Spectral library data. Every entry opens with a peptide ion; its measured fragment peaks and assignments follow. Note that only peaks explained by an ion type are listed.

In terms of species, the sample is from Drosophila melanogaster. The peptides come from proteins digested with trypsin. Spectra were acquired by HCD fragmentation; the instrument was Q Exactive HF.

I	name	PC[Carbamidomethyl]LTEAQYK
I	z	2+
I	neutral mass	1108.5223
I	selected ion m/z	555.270
84.045	197 <imm(E-18)>
84.082	495 <imm(K-17)>
86.097	667 <imm(L/I)>
101.072	75 <imm(Q)>
102.056	52 <imm(E)>
129.102	535 <y1-18>
130.087	262 <y1-17>
133.043	65 <imm(C(cam))>
136.076	539 <imm(Y)>
147.113	562 <y1>
197.129	39 <internal LT-18>
200.104	140 <internal AQ>
215.140	41 <internal LT>
230.097	708 <a2>
258.091	1000 <b2>
310.176	405 <y2>
371.174	197 <b3>
415.219	54 <internal LTEA>
420.221	46 <y3-18>
421.209	75 <y3-17>
430.192	46 <internal TEAQ>
438.236	164 <y3>
509.272	357 <y4>
601.258	60 <b5>
638.314	222 <y5>
672.312	42 <b6>
739.368	577 <y6>
835.420	61 <y7-17>
852.449	548 <y7>
1012.480	386 <y8>
//
P(correct): 99%

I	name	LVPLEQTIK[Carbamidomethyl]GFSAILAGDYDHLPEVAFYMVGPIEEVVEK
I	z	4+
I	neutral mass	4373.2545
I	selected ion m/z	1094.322
311.138	52 <internal FY>
326.171	40 <internal PEV>
340.187	70 <internal PLE>
375.224	75 <y3>
397.209	68 <internal PEVA>
442.182	19 <internal FYM>
468.244	38 <internal PLEQ>
469.232	65 <internal PIEE>
471.760	75 <y8^2+>
474.292	73 <y4>
500.270	19 <y9^2+>
603.335	60 <y5>
606.321	31 <y11-18^2+>
615.330	73 <y11^2+>
667.365	32 <internal PIEEVV>
682.376	50 <internal PLEQTI>
712.405	74 <b13-18^2+>
721.408	56 <b13^2+>
732.377	105 <y6>
777.950	65 <b14^2+>
834.499	64 <b15^2+>
834.996	74 <b15^2+ M+1>
845.470	34 <y7>
870.010	52 <b16^2+>
870.516	70 <b16^2+ M+1>
894.532	54 <b8>
924.515	19 <y8-18>
942.515	539 <y8>
999.537	1000 <y9>
1079.642	19 <b9>
1098.615	321 <y10>
1136.647	17 <b10>
1163.602	34 <b21^2+>
1220.164	98 <b22^2+>
1229.651	208 <y11>
1281.610	38 <y22-17^2+>
1283.714	41 <b11>
1333.197	186 <b24^2+>
1382.732	86 <b25^2+>
1392.696	103 <y12>
1409.742	32 <b26-17^2+>
1418.244	231 <b26^2+>
1441.790	32 <b13>
1491.782	122 <b27^2+>
1539.789	32 <y13>
1554.868	45 <b14>
1573.317	23 <b28^2+>
1935.966	37 <y17>
//
P(correct): 85%

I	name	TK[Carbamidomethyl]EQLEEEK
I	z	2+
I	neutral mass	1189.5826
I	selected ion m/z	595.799
84.045	252 <imm(E-18)>
84.082	480 <imm(K-17)>
86.097	675 <imm(L/I)>
101.072	67 <imm(Q)>
102.056	177 <imm(E)>
129.103	847 <y1-18>
130.087	491 <y1-17>
147.113	935 <y1>
258.146	428 <y2-18>
270.145	902 <b2-17>
276.155	448 <y2>
287.170	188 <b2>
371.192	72 <internal EQL>
387.186	321 <y3-18>
405.199	165 <y3>
416.216	267 <b3>
449.224	67 <b7-18^2+>
516.227	61 <y4-18>
534.246	220 <y4>
544.272	137 <b4>
545.274	315 <y8^2+>
586.796	167 <p-18^2+>
640.330	49 <b5-17>
647.322	279 <y5>
657.359	52 <b5>
757.367	59 <y6-18>
758.360	219 <y6-17>
775.386	195 <y6>
786.397	156 <b6>
886.426	259 <y7-18>
887.411	79 <y7-17>
904.426	1000 <y7>
915.439	184 <b7>
1044.496	38 <b8>
//
P(correct): 90%

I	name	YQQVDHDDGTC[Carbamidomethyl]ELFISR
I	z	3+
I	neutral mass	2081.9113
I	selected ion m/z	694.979
158.092	48 <y1-17>
175.119	386 <y1>
183.114	38 <internal IS-18>
201.124	649 <internal IS>
233.165	51 <internal LF-28>
245.125	115 <y2-17>
253.093	137 <internal DH>
261.161	34 <internal LF>
262.152	363 <y2>
275.103	231 <b2-17>
290.081	122 <internal C[Carbamidomethyl]E>
292.130	449 <b2>
358.211	37 <y3-17>
368.120	95 <internal DHD>
375.235	480 <y3>
403.166	95 <b3-17>
420.188	46 <b3>
504.295	34 <y4-18>
505.282	33 <y4-17>
522.305	1000 <y4>
635.387	724 <y5>
716.324	38 <y12-18^2+>
725.324	116 <y12^2+>
746.427	47 <y6-18>
764.433	423 <y6>
782.843	79 <y13^2+>
832.373	35 <y14^2+>
886.374	48 <b7>
887.399	240 <y15-18^2+>
887.900	477 <y15-17^2+>
924.464	413 <y7>
951.922	139 <y16-17^2+>
1001.392	37 <b8>
1025.523	52 <y8>
1058.425	40 <b9>
1064.521	44 <y9-18>
1082.535	276 <y9>
1141.447	141 <b10-18>
1159.471	93 <b10>
1197.559	243 <y10>
1294.570	39 <y11-18>
1312.589	309 <y11>
1448.537	45 <b12>
1564.674	44 <y13>
//
P(correct): 99%